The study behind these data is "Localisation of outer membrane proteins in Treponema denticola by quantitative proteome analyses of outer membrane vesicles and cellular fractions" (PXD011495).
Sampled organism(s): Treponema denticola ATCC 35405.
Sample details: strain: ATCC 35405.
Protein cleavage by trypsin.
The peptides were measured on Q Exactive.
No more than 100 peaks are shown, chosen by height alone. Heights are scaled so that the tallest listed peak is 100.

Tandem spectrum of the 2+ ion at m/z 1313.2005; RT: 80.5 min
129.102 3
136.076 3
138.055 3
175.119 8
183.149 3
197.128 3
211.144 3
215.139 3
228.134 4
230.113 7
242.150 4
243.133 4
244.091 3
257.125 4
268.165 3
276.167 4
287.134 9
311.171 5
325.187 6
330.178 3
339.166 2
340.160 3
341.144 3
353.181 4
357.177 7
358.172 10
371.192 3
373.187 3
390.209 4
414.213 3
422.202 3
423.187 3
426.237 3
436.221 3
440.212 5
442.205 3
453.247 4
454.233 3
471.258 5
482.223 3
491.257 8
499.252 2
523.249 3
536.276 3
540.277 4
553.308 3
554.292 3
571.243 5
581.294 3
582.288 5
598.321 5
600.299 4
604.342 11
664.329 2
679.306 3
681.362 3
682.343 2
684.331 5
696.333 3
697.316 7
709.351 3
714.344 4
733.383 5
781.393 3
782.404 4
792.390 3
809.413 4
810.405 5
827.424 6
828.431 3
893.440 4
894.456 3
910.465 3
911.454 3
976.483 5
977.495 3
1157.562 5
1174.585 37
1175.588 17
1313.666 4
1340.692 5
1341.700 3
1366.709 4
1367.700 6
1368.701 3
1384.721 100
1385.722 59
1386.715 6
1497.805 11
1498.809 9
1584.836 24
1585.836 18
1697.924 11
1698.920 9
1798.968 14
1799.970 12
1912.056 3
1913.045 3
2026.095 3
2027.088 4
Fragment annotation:
y12 1384.721
y12 iso1 1385.722
y10 1174.585
y14 1584.836
y14 iso1 1585.836
y10 iso1 1175.588
y16 1798.968
y16 iso1 1799.970
y5 604.342
y13 1497.805
y15 1697.924
b4 358.172
b3 287.134
y13 iso1 1498.809
y15 iso1 1698.920
y4 491.257
y1 175.119
b7-17 697.316
int LEN 357.177
b2 230.113
y12 iso2 1386.715
y12-17 1367.700
b8 827.424
y10-17 1157.562
b6-18 582.288
int PTGWEI 684.331
y8 976.483
b8-17 810.405
b5 471.258
y6 733.383
int LE 243.133
b5-18 453.247
int QGA 257.125
y18 iso1 2027.088
int GAL 242.150
y3 390.209
b6 600.299
y12-18 1366.709
b8-18 809.413
int NL 228.134
y2 276.167
b7 714.344
y17 1912.056
y18 2026.095
int GALE 371.192
int PTGW 442.205
int IP-28 183.149
y17 iso1 1913.045
b4-18 340.160
b9-18 910.465
y12-17 iso1 1368.701
b5-17 454.233
int EN 244.091
b4-17 341.144
int LT-18 197.128
b9-17 911.454
int LT 215.139
a4 330.178
b7-18 696.333
y8 iso1 977.495
int IP 211.144
y3-17 373.187
b8 iso1 828.431
int LEN-18 339.166
Sequence: TQGALENLTLSIPIPTGWEITNTR
Certainty: confident
Modified residues: none
Molecular formula: C116H189N31O38
Precursor mass error: +2.1 ppm
Bonds covered: 19 of 23
Residues whose order the peaks leave open: T1-Q2, P13-I14, P15-T16, G17-W18